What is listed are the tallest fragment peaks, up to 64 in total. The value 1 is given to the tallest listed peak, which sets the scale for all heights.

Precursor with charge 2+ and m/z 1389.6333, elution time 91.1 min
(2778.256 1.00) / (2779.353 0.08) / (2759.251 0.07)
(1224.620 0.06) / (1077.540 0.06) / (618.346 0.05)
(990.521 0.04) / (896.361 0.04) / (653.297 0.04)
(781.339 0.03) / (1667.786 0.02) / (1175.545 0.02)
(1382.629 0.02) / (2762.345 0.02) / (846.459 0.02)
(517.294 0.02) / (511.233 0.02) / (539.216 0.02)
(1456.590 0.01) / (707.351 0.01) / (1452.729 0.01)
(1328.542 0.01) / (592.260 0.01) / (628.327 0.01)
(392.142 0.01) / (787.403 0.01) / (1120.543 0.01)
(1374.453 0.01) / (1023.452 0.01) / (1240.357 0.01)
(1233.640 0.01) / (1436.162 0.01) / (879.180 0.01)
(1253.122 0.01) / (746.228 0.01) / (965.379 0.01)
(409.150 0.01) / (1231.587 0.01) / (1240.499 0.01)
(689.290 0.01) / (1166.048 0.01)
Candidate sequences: {"FEDFLEDSQESQVFSGSDITQLEK": "99%"}
Elemental formula: C121H180N28O47 | Precursor mass error: -1.3 ppm | Explained intensity: 74% | Bonds covered: 12 of 23 | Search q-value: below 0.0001 | Protein match: Dystonin (DST, Q03001) | Position in protein: 1016-1039 | Organism: Homo sapiens | Neutral mass: 2777.252 Da | Order not shown by the fragments: F1-D3, L5-E6, S8-Q9, S11-V13, G16-S17, D18-I19, Q21-K24
What each peak is: b_3 = 392.142, y_4 = 517.294, b_4 = 539.216, y_5 = 618.346, b_6 = 781.339, y_7 = 846.459, b_7 = 896.361, b_8-H2O = 965.379, y_9 = 990.521, y_10 = 1077.540, y_20++ = 1120.543, y_11 = 1224.620, b_10 = 1240.499, y_15 = 1667.786, precursor = 2778.256

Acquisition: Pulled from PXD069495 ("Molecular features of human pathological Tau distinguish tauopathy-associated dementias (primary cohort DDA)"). Origin (species): Homo sapiens. The sample: material: cerebral cortex; clinical group: Alzheimer disease; extract: sarkosyl-insoluble fraction. The digest was prepared with trypsin. Spectra were acquired on timsTOF Pro.